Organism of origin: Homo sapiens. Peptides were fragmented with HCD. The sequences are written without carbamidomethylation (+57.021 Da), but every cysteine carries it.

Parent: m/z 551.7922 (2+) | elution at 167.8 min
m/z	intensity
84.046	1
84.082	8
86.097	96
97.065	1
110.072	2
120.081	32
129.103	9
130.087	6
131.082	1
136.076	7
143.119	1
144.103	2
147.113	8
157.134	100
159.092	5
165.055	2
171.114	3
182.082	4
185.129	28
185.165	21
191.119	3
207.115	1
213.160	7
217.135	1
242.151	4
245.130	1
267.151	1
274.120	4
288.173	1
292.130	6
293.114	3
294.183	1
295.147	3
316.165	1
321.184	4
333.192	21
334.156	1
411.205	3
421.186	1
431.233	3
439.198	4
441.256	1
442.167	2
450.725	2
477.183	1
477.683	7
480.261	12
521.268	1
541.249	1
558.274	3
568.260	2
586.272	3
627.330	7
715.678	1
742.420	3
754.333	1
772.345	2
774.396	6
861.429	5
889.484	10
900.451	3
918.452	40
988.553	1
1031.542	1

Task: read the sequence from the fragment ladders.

The neutral mass is 1101.570 Da for the 2+ precursor at m/z 551.7922.

y-ion ladder, read starting at the C-terminus, from H2O plus a proton (19.018):
y1 147.113: +128.095 = K
y2 333.192: +186.079 = W
y3 480.261: +147.069 = F
y4 627.330: +147.069 = F
y5 774.396: +147.066 = F
y6 861.429: +87.033 = S
y7 918.452: +57.023 = G
y8 1031.542: +113.090 = L/I
From the last y ion to the whole peptide (MH+): 71.04 = A

From the N-terminus, the b series, with one proton (1.007) as its origin:
b2 185.129: +184.122 = possibly A + L/I (order not shown)
b3 242.151: +57.022 = G

The sequence assigned to this spectrum is ALGSFFFWK, and its computed mass is 1101.565 Da. Caveat: nothing in these steps tells L from I.

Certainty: 0.99
Fragment matches: y1 (147.113), y2 (333.192), y3 (480.261), y4 (627.330), y5 (774.396), y6 (861.429), y7 (918.452), y8 (1031.542), b2 (185.129), b3 (242.151), y1-H2O (129.103), y1-NH3 (130.087), y2-NH3 (316.165), y7-H2O^2 (450.725), a2 (157.134), int. LG-CO (143.119), int. LG (171.114), int. GSF-H2O (274.120), int. GSF (292.130), int. FW (334.156), int. GSFF (439.198), imm. K-NH3 (84.082), imm. L/I (86.097), imm. F (120.081), imm. W (159.092)